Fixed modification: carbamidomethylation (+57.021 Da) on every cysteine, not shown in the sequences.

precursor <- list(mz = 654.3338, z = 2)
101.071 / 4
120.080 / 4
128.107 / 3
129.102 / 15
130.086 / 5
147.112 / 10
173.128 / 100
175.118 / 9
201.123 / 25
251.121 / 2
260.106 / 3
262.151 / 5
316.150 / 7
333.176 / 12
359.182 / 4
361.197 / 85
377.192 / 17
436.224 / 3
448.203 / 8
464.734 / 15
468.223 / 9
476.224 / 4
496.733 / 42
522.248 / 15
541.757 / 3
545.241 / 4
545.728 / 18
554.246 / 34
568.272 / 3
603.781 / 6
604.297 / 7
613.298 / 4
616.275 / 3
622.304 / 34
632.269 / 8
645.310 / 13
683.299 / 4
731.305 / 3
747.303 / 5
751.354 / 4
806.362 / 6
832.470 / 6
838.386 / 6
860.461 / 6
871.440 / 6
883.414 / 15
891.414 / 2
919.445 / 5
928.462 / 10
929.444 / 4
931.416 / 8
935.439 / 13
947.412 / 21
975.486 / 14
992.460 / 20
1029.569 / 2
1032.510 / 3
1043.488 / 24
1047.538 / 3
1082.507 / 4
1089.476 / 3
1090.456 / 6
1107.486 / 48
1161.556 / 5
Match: VRDVYNIN[Deamidated]GEK - fair, 75%
Precursor neutral mass: 1306.653 Da
Fragment annotation:
101.071 / 4 (unknown)
120.080 / 4 (unknown)
128.107 / 3 (unknown)
129.102 / 15 (y1-H2O)
130.086 / 5 (y1-NH3)
147.112 / 10 (y1)
173.128 / 100 (unknown)
175.118 / 9 (unknown)
201.123 / 25 (unknown)
251.121 / 2 (unknown)
260.106 / 3 (unknown)
262.151 / 5 (unknown)
316.150 / 7 (y3-NH3)
333.176 / 12 (y3)
359.182 / 4 (unknown)
361.197 / 85 (unknown)
377.192 / 17 (unknown)
436.224 / 3 (unknown)
448.203 / 8 (y4)
464.734 / 15 (unknown)
468.223 / 9 (unknown)
476.224 / 4 (unknown)
496.733 / 42 (unknown)
522.248 / 15 (unknown)
541.757 / 3 (unknown)
545.241 / 4 (unknown)
545.728 / 18 (unknown)
554.246 / 34 (unknown)
568.272 / 3 (unknown)
603.781 / 6 (unknown)
604.297 / 7 (unknown)
613.298 / 4 (unknown)
616.275 / 3 (unknown)
622.304 / 34 (unknown)
632.269 / 8 (unknown)
645.310 / 13 (unknown)
683.299 / 4 (unknown)
731.305 / 3 (unknown)
747.303 / 5 (unknown)
751.354 / 4 (unknown)
806.362 / 6 (unknown)
832.470 / 6 (a7)
838.386 / 6 (y7)
860.461 / 6 (b7)
871.440 / 6 (unknown)
883.414 / 15 (unknown)
891.414 / 2 (unknown)
919.445 / 5 (y8-H2O)
928.462 / 10 (unknown)
929.444 / 4 (unknown)
931.416 / 8 (unknown)
935.439 / 13 (unknown)
947.412 / 21 (unknown)
975.486 / 14 (b8)
992.460 / 20 (unknown)
1029.569 / 2 (unknown)
1032.510 / 3 (b9)
1043.488 / 24 (unknown)
1047.538 / 3 (unknown)
1082.507 / 4 (unknown)
1089.476 / 3 (unknown)
1090.456 / 6 (unknown)
1107.486 / 48 (unknown)
1161.556 / 5 (b10)

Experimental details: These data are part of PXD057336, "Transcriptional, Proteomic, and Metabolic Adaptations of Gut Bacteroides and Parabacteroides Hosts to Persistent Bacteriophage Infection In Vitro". The digest was prepared with trypsin. Spectra were recorded on Orbitrap Exploris 480 using HCD fragmentation.